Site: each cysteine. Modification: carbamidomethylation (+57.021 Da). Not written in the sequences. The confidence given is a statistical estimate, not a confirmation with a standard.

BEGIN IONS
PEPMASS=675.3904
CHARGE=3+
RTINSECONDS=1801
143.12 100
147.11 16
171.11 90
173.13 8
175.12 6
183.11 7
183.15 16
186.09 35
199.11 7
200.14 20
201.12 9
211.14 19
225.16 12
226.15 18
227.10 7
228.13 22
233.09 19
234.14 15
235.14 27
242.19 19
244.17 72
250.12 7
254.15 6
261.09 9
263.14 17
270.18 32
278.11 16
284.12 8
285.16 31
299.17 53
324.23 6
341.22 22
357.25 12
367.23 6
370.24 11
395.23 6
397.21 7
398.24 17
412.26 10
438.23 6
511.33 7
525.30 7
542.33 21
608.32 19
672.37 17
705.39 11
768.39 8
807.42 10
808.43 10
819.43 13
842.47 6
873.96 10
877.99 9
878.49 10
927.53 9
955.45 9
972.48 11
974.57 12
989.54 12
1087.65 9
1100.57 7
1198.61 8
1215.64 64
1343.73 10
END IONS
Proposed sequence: AVVANLLKPEGLNYGQLPK - very strong, 99%
Elemental formula: C93H154N24O26; Theoretical neutral mass: 2023.1466 Da; Bonds covered: 12 of 18; Residues the ladder does not order: A1-V2, N5-L7, P9-E10, G11-L12, G15-Q16
Peak identities: 143.12: a2 | 147.11: y1 | 171.11: b2 | 183.15: internal LP-CO | 186.09: internal AN | 199.11: internal PE-CO | 200.14: internal NL-CO | 211.14: internal LP | 226.15: y2-H2O | 227.10: internal PE | 228.13: internal NL | 242.19: a3 | 244.17: y2 | 250.12: internal NY-CO | 270.18: b3 | 278.11: internal NY | 284.12: internal PEG | 285.16: internal VAN | 299.17: internal ANL | 341.22: b4 | 357.25: y3 | 397.21: internal PEGL | 398.24: internal VANL | 412.26: internal ANLL | 438.23: b5-NH3 | 525.30: y5-NH3 | 542.33: y5 | 608.32: y11^2 | 672.37: y12^2 | 705.39: y6 | 819.43: y7 | 842.47: y15^2 | 877.99: y16^2 | 878.49: y16^2 isotope | 927.53: y17^2 | 989.54: y9 | 1100.57: y10-H2O | 1198.61: y11-NH3 | 1215.64: y11 | 1343.73: y12

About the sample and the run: enzyme=trypsin. Acquisition: HCD on Q Exactive.